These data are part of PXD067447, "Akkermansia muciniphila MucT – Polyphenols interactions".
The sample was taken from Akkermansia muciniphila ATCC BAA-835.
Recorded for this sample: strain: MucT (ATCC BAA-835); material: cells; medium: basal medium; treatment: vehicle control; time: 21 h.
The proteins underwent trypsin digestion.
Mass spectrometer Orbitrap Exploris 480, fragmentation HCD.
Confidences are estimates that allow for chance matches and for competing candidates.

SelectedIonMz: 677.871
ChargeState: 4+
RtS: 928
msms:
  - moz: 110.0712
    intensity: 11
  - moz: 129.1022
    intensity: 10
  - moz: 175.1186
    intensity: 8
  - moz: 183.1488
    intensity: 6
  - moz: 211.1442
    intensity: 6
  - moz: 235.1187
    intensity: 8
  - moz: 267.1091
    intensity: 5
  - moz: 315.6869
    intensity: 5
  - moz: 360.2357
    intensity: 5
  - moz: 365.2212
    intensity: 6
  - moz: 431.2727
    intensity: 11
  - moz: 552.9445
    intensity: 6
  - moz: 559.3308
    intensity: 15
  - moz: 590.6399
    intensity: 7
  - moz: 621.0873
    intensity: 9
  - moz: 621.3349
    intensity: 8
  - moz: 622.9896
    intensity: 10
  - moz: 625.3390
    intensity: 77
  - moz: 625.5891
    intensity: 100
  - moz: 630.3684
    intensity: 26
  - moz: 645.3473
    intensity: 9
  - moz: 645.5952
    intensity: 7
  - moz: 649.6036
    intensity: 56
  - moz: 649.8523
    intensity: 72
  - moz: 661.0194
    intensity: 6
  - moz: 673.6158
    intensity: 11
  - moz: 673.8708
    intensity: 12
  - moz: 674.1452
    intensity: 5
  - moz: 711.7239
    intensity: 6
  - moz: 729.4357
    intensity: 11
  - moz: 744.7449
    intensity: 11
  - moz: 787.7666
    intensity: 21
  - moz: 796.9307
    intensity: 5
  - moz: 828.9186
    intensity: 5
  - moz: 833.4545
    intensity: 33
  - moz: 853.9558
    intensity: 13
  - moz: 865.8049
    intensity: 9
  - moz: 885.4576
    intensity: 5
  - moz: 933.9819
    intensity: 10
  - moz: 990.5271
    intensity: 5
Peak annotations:
  175.1186 y1 +R
  360.2357 y3 +GK
  431.2727 y4 +A
  559.3308 y5 +Q
  630.3684 y6 +A
  315.6869 y6^2
  729.4357 y7 +V
  365.2212 y7^2
  796.9307 y14^2
  853.9558 y15^2 +N
  711.7239 y19^3
  744.7449 y20^3 +V
  787.7666 y21^3 +E
  833.4545 y22^3 +H
  625.3390 y22^4
  865.8049 y23^3 +P
  649.6036 y23^4
  211.1442 b2 +IP
  933.9819 b16^2
  622.9896 b16^3
  990.5271 b17^2 +I
  183.1488 a2
  673.6158 precursor-17^4
  110.0712 imm. H
  625.5891 y22^4+i
  649.8523 y23^4+i
  673.8708 precursor-17^4+i
Rank 1: IPHEVLNAKNHQREAEIVAQAGKR
ID confidence: secure, 99%
Also possible: nothing close
Modifications: none
Elemental formula: C116H194N40O35
Cleavages seen: 14 of 23
Source protein: Protein translocase subunit SecA (secA, B2UPV6)
Location: 647-670
Order not fixed by the main ion series: L6-K9, H11-E16, G22-K23